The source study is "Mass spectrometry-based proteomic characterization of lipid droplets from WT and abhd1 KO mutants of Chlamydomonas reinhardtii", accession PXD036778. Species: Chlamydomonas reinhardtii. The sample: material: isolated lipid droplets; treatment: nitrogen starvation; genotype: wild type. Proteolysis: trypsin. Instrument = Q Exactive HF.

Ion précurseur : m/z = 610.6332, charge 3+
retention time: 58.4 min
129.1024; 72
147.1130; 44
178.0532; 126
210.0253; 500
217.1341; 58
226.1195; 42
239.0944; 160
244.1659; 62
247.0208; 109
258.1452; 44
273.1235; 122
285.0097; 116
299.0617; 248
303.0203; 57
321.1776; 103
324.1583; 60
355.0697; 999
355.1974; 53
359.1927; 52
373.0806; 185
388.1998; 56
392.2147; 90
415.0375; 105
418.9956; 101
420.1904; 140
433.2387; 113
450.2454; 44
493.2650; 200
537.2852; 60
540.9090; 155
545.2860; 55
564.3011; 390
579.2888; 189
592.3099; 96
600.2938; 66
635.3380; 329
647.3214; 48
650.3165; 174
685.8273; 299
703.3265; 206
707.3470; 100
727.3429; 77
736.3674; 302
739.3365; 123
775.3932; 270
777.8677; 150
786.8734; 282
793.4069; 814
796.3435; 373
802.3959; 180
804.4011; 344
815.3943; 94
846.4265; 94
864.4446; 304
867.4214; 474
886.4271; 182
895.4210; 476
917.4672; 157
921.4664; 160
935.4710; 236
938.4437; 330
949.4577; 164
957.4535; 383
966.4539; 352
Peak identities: y1-H2O 129.1024, y1 147.1130, b3 258.1452, y3 321.1776, b4 359.1927, y9-H2O^2 388.1998, y4 392.2147, y5 493.2650, y13-H2O^2 537.2852, y6 564.3011, y7 635.3380, y15^2 650.3165, y16^2 685.8273, y17-H2O^2 727.3429, y9-H2O 775.3932, y18-H2O^2 777.8677, y18^2 786.8734, y9 793.4069, b9 796.3435, y10-H2O 846.4265, y10 864.4446, a10 867.4214, b10 895.4210, y11-H2O 917.4672, y11 935.4710, b11 966.4539
Candidates, best first:
#1 SGITTAADGVAAGTAATASSK with a sodium ion in place of a proton (+21.982 Da) (unlocalised), 0.90
Source protein: 3-beta hydroxysteroid dehydrogenase/isomerase domain-containing protein (CHLRE_12g518650v5, A8J664)
Protein positions: 6-26
Taxon: Chlamydomonas reinhardtii
Precursor neutral mass: 1828.878 Da